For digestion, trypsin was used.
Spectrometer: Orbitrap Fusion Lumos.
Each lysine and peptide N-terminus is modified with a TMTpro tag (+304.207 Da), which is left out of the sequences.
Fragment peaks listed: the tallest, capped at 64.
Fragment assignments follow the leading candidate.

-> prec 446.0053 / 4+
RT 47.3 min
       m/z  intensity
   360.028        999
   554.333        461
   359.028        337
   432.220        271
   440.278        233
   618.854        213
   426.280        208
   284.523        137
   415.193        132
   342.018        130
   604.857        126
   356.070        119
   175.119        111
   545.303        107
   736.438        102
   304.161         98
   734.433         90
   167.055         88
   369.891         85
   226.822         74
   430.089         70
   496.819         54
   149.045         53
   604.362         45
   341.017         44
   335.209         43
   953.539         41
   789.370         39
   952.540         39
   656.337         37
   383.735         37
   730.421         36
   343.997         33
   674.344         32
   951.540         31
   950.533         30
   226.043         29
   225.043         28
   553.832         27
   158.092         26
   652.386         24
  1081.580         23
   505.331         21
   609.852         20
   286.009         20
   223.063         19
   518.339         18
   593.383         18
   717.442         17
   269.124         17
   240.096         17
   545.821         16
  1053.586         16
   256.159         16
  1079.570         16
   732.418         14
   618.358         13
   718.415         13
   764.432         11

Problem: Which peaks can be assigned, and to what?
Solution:
ion	m/z
y1	175.119
y2	304.161
y3	432.220
y4	545.303
y5	674.344
y6	789.370
b3²⁺	335.209
b4²⁺	383.735
b4³⁺	256.159
b5²⁺	440.278
b6²⁺	496.819
b7²⁺	554.333
b7³⁺	369.891
b8²⁺	618.854
y1-NH3	158.092
y3-NH3	415.193
y5-H2O	656.337
b3-NH3	652.386
b7-NH3²⁺	545.821
b8-H2O²⁺	609.852
b10-H2O²⁺	730.421

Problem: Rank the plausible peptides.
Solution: AHRPIIDELQER [99%]

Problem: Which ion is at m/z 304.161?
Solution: The annotation at m/z 304.161 is y2, which stands for the last 2 residues (ER), charge 1+.

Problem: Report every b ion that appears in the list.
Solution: b3, b4, b5, b6, b7 and b8.

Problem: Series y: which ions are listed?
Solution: y1, y2, y3, y4, y5 and y6.